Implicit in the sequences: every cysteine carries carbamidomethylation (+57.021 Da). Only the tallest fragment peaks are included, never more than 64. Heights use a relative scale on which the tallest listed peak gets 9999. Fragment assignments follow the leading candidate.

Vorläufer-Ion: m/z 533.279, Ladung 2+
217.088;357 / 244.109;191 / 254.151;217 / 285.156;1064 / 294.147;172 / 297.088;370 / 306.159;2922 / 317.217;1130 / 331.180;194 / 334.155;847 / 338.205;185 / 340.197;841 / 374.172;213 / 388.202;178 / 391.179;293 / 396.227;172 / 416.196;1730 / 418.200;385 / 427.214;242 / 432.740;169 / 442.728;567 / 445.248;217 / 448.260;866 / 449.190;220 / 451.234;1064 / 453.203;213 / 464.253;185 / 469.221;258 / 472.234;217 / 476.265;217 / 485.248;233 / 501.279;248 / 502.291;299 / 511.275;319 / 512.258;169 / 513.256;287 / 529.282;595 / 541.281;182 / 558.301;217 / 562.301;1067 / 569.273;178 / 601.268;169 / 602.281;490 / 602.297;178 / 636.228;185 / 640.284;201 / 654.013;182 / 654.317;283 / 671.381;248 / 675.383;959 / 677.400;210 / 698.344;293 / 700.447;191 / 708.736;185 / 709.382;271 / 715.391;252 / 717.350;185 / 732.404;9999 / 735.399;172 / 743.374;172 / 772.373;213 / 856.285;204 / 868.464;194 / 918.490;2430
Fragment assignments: y3 (317.22), y4 (448.26), y5 (562.30), y6 (675.38), y7 (732.40), y8 (918.49), b2 (334.16), b3 (391.18), y7-NH3 (715.39), y8-NH3++ (451.23), b5-NH3 (601.27), a2 (306.16), int. WG (244.11), int. GIN (285.16), int. GINM (416.20)
Assignment: FWGINMIGK, probability 0.99
Elemental formula: C51H76N12O11S
Cleavages seen: 6 of 8
Protein match: TonB-dependent outer membrane receptor (CCNA_01155, A0A0H3C8S1)
Position in protein: 879-887
Measured neutral mass: 1064.543 Da
Stretches of unproven order: I7-K9

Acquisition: The sample is from Caulobacter vibrioides NA1000. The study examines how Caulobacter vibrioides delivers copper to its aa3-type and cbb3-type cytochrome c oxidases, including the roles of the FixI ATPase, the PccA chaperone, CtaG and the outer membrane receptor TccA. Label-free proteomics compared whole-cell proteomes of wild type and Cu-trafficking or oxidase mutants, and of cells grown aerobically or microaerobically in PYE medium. Experimental condition: strain: NA1000; material: whole cells. Proteins were proteolysed with trypsin. Acquisition was done on timsTOF Pro.